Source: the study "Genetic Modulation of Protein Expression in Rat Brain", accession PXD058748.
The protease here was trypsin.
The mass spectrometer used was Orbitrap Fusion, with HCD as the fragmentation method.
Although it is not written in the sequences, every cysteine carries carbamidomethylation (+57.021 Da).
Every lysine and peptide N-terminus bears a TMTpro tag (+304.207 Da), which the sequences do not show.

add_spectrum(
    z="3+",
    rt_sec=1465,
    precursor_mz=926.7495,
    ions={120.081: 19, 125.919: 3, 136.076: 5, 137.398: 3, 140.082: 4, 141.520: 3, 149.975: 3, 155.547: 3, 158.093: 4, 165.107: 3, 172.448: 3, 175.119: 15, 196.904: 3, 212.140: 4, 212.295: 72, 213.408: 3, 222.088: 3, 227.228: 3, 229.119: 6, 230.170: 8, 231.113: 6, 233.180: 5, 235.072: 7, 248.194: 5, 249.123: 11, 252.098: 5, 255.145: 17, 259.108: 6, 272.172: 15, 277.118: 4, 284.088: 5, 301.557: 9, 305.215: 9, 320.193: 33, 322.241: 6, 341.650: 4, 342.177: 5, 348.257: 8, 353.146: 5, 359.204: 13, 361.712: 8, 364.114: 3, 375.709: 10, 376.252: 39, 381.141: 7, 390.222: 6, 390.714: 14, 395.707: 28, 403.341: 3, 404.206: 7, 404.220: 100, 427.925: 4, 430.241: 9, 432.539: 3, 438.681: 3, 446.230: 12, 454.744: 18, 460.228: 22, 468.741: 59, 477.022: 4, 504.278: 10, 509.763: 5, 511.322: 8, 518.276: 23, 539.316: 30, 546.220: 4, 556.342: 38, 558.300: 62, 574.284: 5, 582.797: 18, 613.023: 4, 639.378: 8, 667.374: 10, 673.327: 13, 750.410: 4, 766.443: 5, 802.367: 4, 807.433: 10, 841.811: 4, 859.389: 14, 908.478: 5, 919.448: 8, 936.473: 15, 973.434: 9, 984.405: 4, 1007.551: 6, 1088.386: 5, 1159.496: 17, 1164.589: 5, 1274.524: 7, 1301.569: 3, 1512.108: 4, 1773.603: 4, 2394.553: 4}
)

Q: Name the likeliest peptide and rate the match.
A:
  AYM(+15.99)QGEVEFEDGENGEDGAASPR - 0.90

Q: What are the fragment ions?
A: {"imm F": 120.081, "imm Y": 136.076, "y1-NH3+": 158.093, "y1+": 175.119, "y2-NH3+": 255.145, "y2+": 272.172, "cleaved tag": 305.215, "y3-NH3+": 342.177, "a1+": 348.257, "y3+": 359.204, "b1+": 376.252, "y4+": 430.241, "a2+": 511.322, "b2+": 539.316, "y6+": 558.300, "y7+": 673.327, "b4-CH4SO+": 750.410, "y8+": 802.367, "b5-CH4SO+": 807.433, "y9+": 859.389, "b6-CH4SO+": 936.473, "y10+": 973.434, "y12+": 1159.496, "b8-CH4SO+": 1164.589, "y13+": 1274.524}

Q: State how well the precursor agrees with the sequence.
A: The calculated m/z is 926.7422, so the error is +7.9 ppm.

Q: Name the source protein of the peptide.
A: Inositol 1,4,5-trisphosphate-gated calcium channel ITPR1 (Itpr1, P29994), residues 2128 to 2150.

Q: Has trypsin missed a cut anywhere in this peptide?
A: Count: 0.

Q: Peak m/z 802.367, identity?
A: The peak at m/z 802.367 comes from y8+, that is, the last 8 residues (EDGAASPR), charge 1+.